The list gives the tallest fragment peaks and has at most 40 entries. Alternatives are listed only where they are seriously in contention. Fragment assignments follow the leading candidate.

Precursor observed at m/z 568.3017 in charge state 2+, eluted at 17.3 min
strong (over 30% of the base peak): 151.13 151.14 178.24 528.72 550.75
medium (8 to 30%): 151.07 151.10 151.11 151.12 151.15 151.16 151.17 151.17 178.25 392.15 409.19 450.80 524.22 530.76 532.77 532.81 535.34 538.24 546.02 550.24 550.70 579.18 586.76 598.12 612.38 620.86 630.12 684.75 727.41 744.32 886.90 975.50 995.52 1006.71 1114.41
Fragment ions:
y5	612.38
y6	727.41
b3	409.19
b4	524.22
Candidate peptides:
  RHDDRPQVL (fairly high)
Mods: none
Elemental formula: C47H78N18O15

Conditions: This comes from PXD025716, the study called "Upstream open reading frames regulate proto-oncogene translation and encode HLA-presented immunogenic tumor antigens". Biological source: Homo sapiens. Experimental condition: material: CD34-enriched hematopoietic progenitor cells from mobilized blood; clinical group: benign (no hematological malignancy); extract: HLA class I peptides (W6/32 immunoaffinity); method: nano-LC-MS/MS, Orbitrap Fusion Lumos, CID, positive. Data were acquired on peptides that had not been treated with a protease. For these spectra the fragmentation method was CID.